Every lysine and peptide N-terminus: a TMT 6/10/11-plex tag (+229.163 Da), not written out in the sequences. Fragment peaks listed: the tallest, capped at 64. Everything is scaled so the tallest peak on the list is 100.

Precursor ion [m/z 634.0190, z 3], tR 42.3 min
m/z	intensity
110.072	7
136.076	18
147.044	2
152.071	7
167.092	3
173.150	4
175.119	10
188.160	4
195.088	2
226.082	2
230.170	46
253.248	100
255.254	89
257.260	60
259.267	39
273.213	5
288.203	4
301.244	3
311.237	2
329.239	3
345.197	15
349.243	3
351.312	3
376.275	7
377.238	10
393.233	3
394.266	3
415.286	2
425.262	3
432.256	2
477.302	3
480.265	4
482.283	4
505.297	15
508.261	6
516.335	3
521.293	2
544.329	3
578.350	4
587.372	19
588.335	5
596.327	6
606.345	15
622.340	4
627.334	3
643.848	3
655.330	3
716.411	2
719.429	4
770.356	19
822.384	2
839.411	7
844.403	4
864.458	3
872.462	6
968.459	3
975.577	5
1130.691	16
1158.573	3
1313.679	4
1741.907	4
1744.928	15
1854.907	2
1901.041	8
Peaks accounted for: y1 (376.275), y3 (587.372), y4 (716.411), y6 (1130.691), b1 (345.197), b2 (508.261), b3 (655.330), b4 (770.356), b7 (1313.679), a2 (480.265), a3 (627.334), imm. Y (136.076), cleaved tag (230.170)
Match: DYFDGKEPNK, very high, 99%
Modifications: only the fixed ones
Chemical formula: C78[13C]12H137N16[15N]3O25
Monoisotopic mass: 1899.0347 Da
Mass error: +0.3 ppm
Cleavages seen: 7 of 9
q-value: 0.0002
Source protein: Luminal-binding protein 4 (KIW84_070677, A0A9D4ZUW7)
Location: 443-452
Organism: Pisum sativum
Measured neutral mass: 1899.035 Da
Order not shown by the fragments: G5-K6, P8-N9

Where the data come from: Species sampled: Lathyrus oleraceus subsp. oleraceus. Sample conditions: material: seed protein isolate. The peptides result from digestion with trypsin. The experiment used Q Exactive as its mass spectrometer.